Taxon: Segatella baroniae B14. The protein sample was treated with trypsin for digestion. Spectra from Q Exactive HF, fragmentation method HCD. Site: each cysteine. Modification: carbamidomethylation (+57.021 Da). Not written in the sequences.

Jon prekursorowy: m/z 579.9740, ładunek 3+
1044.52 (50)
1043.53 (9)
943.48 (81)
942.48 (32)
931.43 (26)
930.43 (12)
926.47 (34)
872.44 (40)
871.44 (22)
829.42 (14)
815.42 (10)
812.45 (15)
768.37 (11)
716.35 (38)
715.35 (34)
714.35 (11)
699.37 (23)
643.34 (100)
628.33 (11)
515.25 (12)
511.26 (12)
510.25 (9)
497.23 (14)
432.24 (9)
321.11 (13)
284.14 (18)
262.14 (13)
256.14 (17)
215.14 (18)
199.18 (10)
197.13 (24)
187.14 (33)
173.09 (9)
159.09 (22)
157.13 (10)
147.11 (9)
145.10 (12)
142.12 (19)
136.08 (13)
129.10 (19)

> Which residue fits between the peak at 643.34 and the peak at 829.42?
The observed gap, 186.08, agrees with the residue mass of tryptophan (W), 186.08.

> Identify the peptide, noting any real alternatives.
ALKEEQLPWPNGIDK
Match confidence: 0.99

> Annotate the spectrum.
129.10 is y1-H2O; 147.11 is y1; 157.13 is a2; 159.09 is immonium W; 262.14 is y2; 432.24 is y4; 497.23 is internal PNGID; 515.25 is internal KEEQ; 643.34 is y6; 699.37 is b6; 812.45 is b7; 829.42 is y7; 926.47 is y8

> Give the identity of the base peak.
m/z 643.34 is assigned as y6, that is, the last 6 residues (PNGIDK), charge 1+.